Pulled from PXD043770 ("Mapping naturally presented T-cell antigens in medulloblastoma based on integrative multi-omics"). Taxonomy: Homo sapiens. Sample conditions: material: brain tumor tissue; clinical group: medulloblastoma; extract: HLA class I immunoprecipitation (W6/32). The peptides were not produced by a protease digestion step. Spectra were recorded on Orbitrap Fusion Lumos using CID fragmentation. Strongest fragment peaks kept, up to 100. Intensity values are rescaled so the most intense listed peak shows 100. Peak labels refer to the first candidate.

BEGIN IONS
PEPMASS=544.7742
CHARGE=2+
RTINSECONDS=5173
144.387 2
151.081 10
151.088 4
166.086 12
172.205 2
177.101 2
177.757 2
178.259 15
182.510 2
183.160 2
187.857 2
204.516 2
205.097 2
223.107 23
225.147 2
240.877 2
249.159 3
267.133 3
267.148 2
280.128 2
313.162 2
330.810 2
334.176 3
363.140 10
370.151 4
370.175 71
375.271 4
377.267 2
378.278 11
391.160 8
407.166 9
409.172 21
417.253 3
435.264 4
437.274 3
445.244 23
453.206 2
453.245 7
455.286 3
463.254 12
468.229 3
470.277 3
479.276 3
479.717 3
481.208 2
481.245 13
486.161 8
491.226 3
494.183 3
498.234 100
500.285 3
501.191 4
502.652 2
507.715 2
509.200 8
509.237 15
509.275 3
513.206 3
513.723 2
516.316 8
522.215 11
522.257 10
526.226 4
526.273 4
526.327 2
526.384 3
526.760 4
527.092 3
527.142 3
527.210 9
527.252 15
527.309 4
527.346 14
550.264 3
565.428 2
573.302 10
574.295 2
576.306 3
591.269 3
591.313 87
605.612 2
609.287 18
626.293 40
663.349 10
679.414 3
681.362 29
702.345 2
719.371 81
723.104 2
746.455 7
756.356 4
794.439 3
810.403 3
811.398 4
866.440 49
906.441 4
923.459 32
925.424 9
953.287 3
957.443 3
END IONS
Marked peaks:
  498.234 y4
  591.313 b5
  719.371 b6
  370.175 y3
  866.440 b7
  626.293 y5
  923.459 b8
  223.107 y2
  445.244 b4-H2O
  463.254 b4
  166.086 y1
  573.302 b5-H2O
  906.441 b8-NH3
  702.345 b6-NH3
  481.208 y4-NH3
  205.097 y2-H2O
Proposed peptides:
1. VYSLQQFGF: 0.99
PTMs: none | Share of listed intensity explained: 55% | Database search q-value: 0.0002 | Source protein: Lipid scramblase CLPTM1L (CLPTM1L, Q96KA5) | Location: 259-267 | Species: Homo sapiens
Likely also present: VYAFSIENF/2 at m/z 545.27, with y2 280.128, b3 334.176, y3 409.172, b4 481.245, y4 522.257, y5 609.287, b6 681.362, y6 756.356, b7 810.403